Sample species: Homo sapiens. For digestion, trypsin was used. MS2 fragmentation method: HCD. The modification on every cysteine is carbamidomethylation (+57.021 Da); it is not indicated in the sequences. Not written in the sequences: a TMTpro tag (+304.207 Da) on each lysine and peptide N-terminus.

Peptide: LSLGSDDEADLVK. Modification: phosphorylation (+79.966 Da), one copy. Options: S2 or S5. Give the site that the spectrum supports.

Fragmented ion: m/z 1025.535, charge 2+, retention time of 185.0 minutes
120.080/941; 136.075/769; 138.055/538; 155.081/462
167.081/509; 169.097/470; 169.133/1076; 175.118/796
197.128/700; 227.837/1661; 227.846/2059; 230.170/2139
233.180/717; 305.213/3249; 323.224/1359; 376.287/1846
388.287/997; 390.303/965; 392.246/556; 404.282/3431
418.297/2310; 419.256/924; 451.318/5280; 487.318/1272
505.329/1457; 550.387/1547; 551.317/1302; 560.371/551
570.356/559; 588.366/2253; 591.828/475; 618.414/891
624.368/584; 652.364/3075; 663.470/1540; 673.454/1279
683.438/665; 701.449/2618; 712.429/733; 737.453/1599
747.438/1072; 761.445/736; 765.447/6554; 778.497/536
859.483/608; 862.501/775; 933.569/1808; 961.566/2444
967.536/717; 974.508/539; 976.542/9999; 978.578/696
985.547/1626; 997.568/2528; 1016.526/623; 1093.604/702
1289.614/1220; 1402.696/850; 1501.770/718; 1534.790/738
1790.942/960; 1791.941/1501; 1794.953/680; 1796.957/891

Checked against b2+ at 505.329 and b3+ at 618.414: S5 fits, no fit for S2. S5 bears the modification, and the peptide is LSLGS(+79.97)DDEADLVK.

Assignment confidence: confident, 99%
Explained peaks: {"whole tag": 305.21, "a1+": 390.30, "b1+": 418.30, "y1+": 451.32, "b2-H2O+": 487.32, "b2+": 505.33, "y2+": 550.39, "b3+": 618.41, "y3+": 663.47, "y4+": 778.50, "b6-H3PO4+": 859.48, "b7-H3PO4+": 974.51, "prec-H3PO4++": 976.54, "y6+": 978.58, "prec-H2O++": 1016.53, "y7+": 1093.60, "b10-H3PO4+": 1289.61, "b11-H3PO4+": 1402.70, "b12-H3PO4+": 1501.77, "y12-H3PO4+": 1534.79}